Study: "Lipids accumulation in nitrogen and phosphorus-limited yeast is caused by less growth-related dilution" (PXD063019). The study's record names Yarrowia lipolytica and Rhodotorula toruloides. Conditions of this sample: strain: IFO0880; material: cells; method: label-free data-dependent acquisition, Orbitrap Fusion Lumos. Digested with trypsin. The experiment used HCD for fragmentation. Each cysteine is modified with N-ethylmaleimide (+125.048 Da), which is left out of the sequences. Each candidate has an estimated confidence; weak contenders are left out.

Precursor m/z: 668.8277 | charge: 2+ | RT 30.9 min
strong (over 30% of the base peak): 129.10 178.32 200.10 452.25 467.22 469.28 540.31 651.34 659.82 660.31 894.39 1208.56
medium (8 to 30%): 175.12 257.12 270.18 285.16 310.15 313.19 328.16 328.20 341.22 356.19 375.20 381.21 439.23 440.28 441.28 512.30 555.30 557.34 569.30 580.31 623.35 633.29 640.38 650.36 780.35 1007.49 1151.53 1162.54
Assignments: y1 +R 175.12, y3 +AE 375.20, y5 +EE 633.29, y6 +F 780.35, y7 +N 894.39, y8 +I 1007.49, y10 +GS 1151.53, y11 +G 1208.56, b11 1162.54, parent-H2O 2+ 659.82, parent-NH3 2+ 660.31
Top hit: KGGSINFEEAER (firm)
Elemental formula: C56H89N17O21
Calculated monoisotopic mass: 1335.6419 Da
Matched intensity: 35%
Backbone bonds with an ion: 8 of 11
Observed mass: 1335.641 Da
Order taken from the database: G3-S4, A10-E11